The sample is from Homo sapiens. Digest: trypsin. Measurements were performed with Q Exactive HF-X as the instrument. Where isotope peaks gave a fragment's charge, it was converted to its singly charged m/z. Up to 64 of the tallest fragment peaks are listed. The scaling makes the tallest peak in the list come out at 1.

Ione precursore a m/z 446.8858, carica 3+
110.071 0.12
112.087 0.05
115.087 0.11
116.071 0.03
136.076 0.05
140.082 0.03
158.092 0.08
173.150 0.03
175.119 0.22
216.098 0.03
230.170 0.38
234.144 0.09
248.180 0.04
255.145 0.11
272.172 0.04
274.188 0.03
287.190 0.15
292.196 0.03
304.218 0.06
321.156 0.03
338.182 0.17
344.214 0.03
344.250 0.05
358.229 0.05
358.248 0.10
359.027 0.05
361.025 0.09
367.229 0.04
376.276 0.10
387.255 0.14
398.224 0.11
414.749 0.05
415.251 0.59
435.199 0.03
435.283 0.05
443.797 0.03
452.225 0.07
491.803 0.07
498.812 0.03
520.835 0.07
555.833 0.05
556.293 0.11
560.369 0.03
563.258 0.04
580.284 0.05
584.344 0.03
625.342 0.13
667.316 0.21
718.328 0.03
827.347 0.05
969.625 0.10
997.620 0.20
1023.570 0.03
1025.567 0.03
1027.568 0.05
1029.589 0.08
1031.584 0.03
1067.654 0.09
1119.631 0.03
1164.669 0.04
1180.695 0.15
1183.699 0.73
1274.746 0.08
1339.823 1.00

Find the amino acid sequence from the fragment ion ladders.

With a charge of 3+, the precursor at m/z 446.8858 amounts to 1337.636 Da as a neutral molecule.

y series, read from the C-terminus, beginning at water plus a proton (19.018):
y1 175.119: +156.101 = R
y2 338.182: +163.063 = Y
y3 452.225: +114.043 = N
y4 580.284: +128.059 = Q
y5 667.316: +87.032 = S
y6 827.347: +160.031 = C(+57.02)
Whole peptide (MH+) minus the last y ion: 511.30 = unidentified residues

Starting from a proton (1.007), the b series reads from the N-terminus:
b1 287.190: +286.183 = G with the terminal +229.16
b2 415.251: +128.061 = Q

Across the two ladders, b 415.251 to the complement of y 827.347: 97.05 = P

Match: (tmt)-GQPC(cam)SQNYR, calculated mass 1337.635 Da.

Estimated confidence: 0.99
Interpreted peaks: 175.12 -> y1, 338.18 -> y2, 452.23 -> y3, 580.28 -> y4, 667.32 -> y5, 827.35 -> y6, 287.19 -> b1, 415.25 -> b2, 158.09 -> y1-NH3, 321.16 -> y2-NH3, 435.20 -> y3-NH3, 563.26 -> y4-NH3, 398.22 -> b2-NH3, 387.26 -> a2, 112.09 -> immonium R-NH3, 136.08 -> immonium Y, 230.17 -> intact tag